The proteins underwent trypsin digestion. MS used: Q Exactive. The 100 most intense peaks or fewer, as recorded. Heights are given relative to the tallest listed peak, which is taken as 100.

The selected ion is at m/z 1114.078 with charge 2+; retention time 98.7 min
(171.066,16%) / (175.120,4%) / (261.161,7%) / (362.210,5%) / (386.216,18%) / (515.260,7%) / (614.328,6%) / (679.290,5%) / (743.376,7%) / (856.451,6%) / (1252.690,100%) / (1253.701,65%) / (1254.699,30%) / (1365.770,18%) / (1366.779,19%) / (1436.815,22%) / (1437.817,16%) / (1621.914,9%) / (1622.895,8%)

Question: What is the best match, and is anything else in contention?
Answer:
1. IFTDEGQALPVTVIEVEPNR: 90%

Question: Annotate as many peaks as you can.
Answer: 175.120 -> y1 | 261.161 -> b2 | 362.210 -> b3 | 386.216 -> y3 | 515.260 -> y4 | 614.328 -> y5 | 743.376 -> y6 | 856.451 -> y7 | 1252.690 -> y11 | 1253.701 -> y11 isotope | 1254.699 -> y11 2nd isotope | 1365.770 -> y12 | 1366.779 -> y12 isotope | 1436.815 -> y13 | 1437.817 -> y13 isotope | 1621.914 -> y15

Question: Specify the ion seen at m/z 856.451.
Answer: The ion y7 accounts for m/z 856.451: the last 7 residues (IEVEPNR), charge 1+.

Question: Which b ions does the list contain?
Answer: b2 and b3.

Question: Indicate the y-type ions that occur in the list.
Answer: y1, y3, y4, y5, y6, y7, y11, y12, y13 and y15.